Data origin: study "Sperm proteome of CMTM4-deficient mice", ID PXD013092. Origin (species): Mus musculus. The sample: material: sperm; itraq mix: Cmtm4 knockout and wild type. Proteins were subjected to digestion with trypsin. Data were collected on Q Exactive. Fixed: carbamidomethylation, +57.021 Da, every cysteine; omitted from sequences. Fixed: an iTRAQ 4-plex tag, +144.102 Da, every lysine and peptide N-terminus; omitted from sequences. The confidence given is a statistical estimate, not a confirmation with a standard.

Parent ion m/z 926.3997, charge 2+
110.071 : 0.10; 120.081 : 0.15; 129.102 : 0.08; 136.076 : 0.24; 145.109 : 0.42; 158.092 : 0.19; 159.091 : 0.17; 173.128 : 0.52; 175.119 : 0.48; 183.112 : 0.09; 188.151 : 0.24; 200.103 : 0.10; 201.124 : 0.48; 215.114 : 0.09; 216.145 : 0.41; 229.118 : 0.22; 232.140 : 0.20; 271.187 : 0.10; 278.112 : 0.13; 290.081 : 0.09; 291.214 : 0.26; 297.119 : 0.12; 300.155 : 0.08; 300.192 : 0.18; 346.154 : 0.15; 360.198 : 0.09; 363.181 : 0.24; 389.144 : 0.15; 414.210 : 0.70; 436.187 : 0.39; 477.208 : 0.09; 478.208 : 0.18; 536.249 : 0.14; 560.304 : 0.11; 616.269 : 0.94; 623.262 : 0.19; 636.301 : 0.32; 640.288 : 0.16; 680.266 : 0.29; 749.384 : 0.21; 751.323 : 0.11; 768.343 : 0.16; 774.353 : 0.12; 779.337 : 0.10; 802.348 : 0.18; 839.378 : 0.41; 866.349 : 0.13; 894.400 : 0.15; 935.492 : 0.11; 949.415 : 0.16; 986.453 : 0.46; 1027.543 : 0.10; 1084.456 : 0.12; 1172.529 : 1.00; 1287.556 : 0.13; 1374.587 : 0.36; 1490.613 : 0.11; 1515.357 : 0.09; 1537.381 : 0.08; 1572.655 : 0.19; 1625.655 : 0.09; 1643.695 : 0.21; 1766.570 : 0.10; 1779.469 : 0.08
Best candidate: AM(ox)DSDWFAQNYMGR - 99%
Modifications: oxidation on M2
Elemental formula: C77[13C]3H114N21[15N]O25S2
Calculated mass: 1850.7838 Da
Share of listed intensity explained: 66%
Cleavages seen: 11 of 13
Protein: Trifunctional enzyme subunit beta, mitochondrial (Hadhb, Q99JY0)
Location: 393-406
Organism: Mus musculus
Precursor neutral mass: 1850.785 Da
Residues whose order the peaks leave open: N10-M12
Peak assignments: 175.119 [y1] | 232.140 [y2] | 640.288 [y5] | 768.343 [y6] | 839.378 [y7] | 986.453 [y8] | 1172.529 [y9] | 1287.556 [y10] | 1374.587 [y11] | 216.145 [b1] | 363.181 [b2] | 478.208 [b3] | 680.266 [b5] | 866.349 [b6] | 1084.456 [b8] | 158.092 [y1-NH3] | 215.114 [y2-NH3] | 346.154 [y3-NH3] | 623.262 [y5-NH3] | 751.323 [y6-NH3] | 1572.655 [y13-CH4SO] | 414.210 [b3-CH4SO] | 616.269 [b5-CH4SO] | 802.348 [b6-CH4SO] | 949.415 [b7-CH4SO] | 188.151 [a1] | 894.400 [p-CH4SO++] | 200.103 [int(AQ)] | 278.112 [int(NY)] | 389.144 [int(SDW)] | 477.208 [int(AQNY)] | 120.081 [immonium F] | 136.076 [immonium Y] | 159.091 [immonium W] | 145.109 [tag ion]